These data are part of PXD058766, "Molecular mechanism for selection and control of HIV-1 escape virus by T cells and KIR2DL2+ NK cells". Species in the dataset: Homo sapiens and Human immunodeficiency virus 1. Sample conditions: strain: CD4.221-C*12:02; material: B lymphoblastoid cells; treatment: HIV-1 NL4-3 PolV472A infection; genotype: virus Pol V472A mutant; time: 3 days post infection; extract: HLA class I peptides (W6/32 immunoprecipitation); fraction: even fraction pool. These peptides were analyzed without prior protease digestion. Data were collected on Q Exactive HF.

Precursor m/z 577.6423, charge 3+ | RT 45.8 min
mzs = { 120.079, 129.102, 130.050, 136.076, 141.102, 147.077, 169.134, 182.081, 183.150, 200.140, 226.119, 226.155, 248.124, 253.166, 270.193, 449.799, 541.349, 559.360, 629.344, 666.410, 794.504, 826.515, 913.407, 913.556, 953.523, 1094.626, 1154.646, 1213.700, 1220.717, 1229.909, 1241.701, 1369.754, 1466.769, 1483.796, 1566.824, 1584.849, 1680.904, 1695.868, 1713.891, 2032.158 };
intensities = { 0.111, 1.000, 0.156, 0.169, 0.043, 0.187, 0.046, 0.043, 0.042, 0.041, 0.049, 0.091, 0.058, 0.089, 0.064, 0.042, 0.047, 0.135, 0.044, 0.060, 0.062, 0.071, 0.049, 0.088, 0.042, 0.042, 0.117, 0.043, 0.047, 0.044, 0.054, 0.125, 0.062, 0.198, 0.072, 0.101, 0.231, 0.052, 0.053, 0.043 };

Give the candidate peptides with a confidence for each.
IRPLWKHYFQNTQ, probability 0.99

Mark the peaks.
b11 1483.796, y1 147.077, imm Y 136.076, y1-NH3 130.050, b10 1369.754, imm F 120.079, b12 1584.849, b2-NH3 253.166, b7-H2O 913.556, b12-H2O 1566.824, b2 270.193, b11-NH3 1466.769, b6 794.504, b5 666.410, y2 248.124, b9 1241.701, a9 1213.700, b8 1094.626

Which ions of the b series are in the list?
b2, b5, b6, b8, b9, b10, b11 and b12.

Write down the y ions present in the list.
y1 and y2.

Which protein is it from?
ADP-ribosylation factor 4 (ARF4, P18085, Homo sapiens), residues 74 to 86.

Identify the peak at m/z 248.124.
Peak m/z 248.124 -> y2: the last 2 residues (TQ), charge 1+.